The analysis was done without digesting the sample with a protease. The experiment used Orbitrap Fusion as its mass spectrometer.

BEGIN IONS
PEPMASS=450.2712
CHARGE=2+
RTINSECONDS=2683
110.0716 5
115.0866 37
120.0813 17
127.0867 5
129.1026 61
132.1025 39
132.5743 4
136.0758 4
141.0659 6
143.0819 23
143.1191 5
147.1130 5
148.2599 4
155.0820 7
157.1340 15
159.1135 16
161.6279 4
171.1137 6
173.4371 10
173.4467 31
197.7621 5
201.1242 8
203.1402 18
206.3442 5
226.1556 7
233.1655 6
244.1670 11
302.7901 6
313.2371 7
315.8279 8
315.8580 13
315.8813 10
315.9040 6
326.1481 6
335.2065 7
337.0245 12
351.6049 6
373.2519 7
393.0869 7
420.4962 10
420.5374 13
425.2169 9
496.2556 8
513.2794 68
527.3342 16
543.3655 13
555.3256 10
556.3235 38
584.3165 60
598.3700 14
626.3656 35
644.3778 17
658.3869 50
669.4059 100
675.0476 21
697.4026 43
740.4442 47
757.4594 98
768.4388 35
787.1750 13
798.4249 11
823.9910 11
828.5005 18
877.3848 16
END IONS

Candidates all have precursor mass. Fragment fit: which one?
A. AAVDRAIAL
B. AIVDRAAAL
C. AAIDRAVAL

A, namely AAVDRAIAL.

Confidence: 99%
Ions assigned:
  669.41 a7
  757.46 y7
  513.28 b5
  584.32 b6
  658.39 y6
  740.44 a8
  697.40 b7
  132.10 y1
  556.32 a6
  115.09 a2
  768.44 b8
  143.08 b2
  203.14 y2
  828.50 y8
  543.37 y5
  496.26 b5-17
  171.11 AV internal
  143.12 AV-28 internal